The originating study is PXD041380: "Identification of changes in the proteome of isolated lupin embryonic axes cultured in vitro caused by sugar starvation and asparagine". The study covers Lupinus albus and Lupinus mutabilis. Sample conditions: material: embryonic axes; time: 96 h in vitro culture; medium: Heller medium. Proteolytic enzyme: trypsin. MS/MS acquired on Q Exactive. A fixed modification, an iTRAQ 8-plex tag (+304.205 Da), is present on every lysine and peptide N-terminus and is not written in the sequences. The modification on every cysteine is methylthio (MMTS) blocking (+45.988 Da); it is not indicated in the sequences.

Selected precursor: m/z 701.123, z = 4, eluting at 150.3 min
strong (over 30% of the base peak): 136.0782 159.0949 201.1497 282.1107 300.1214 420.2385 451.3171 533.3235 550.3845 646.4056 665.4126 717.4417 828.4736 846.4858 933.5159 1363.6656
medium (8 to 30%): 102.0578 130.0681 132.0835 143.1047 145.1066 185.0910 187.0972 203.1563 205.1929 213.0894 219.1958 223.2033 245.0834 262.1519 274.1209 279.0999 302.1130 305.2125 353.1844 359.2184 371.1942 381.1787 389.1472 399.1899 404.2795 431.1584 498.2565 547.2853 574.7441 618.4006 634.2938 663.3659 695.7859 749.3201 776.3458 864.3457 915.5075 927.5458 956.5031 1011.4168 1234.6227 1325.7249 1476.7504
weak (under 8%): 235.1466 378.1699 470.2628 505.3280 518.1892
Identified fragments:
m/z 451.3171: y1 +K
m/z 550.3845: y2 +V
m/z 665.4126: y3 +D
m/z 828.4736: y4 +Y
m/z 927.5458: y5 +V
m/z 1325.7249: y9
m/z 663.3659: y9²⁺
m/z 420.2385: b1 +D
m/z 533.3235: b2 +L
m/z 646.4056: b3 +I
m/z 717.4417: b4 +A
m/z 846.4858: b5 +E
m/z 933.5159: b6 +S
m/z 1234.6227: b8 +WD
m/z 1363.6656: b9 +E
m/z 1476.7504: b10 +I
m/z 915.5075: b6-H2O
m/z 505.3280: a2
m/z 302.1130: internal WD
m/z 389.1472: internal SWD
m/z 399.1899: internal PDSV
m/z 431.1584: internal WDE
m/z 498.2565: internal PDSVV
m/z 518.1892: internal ESWD
m/z 305.2125: whole tag
Hits:
* DLIAESWDEIPDSVVYDVK: 99%
Elemental formula: C113[13C]14H197N27[15N]2O41; Monoisotopic mass: 2800.4632 Da; Bonds covered: 14 of 18; Precursor neutral mass: 2800.463 Da
Probable co-eluting peptide: VFFEEHFDDGWESR [z=3] - y2 262.1519, y5 634.2938, y6 749.3201, y7 864.3457, b5 956.5031, y8 1011.4168